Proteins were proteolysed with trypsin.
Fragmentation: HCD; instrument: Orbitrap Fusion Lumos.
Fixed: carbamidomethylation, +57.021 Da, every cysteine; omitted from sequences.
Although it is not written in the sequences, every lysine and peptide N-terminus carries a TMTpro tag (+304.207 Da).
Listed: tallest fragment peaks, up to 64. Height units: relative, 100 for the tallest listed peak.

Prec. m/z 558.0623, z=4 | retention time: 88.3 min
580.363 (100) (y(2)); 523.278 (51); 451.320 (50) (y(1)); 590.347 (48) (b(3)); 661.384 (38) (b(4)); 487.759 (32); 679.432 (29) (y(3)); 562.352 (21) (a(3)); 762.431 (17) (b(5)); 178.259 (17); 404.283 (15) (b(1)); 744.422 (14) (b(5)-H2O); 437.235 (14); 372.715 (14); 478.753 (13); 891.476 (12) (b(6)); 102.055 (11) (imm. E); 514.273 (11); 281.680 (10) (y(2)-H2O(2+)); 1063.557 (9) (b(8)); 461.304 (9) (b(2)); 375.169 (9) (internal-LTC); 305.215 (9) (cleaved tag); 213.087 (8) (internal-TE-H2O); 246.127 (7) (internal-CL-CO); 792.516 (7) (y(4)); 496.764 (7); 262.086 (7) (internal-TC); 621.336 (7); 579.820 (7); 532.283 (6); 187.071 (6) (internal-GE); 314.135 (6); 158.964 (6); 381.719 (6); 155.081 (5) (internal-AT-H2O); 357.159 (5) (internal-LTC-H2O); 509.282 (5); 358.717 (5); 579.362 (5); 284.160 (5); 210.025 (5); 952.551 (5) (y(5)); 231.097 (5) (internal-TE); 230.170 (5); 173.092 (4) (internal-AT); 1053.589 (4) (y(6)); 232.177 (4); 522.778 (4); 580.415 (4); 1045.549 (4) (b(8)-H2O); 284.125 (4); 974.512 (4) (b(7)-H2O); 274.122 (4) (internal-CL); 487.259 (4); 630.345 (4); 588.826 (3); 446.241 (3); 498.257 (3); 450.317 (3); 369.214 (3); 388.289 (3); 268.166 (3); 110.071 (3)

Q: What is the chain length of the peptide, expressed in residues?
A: 15 amino acid residues.

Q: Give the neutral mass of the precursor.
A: 2228.220 Da, where the mass equals 4 times (m/z − 1.00728).

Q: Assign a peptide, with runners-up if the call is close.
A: VGEATETALTCLVEK
Estimated confidence: confident, 99%
Runners-up: -

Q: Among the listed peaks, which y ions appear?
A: y1, y2, y3, y4, y5 and y6.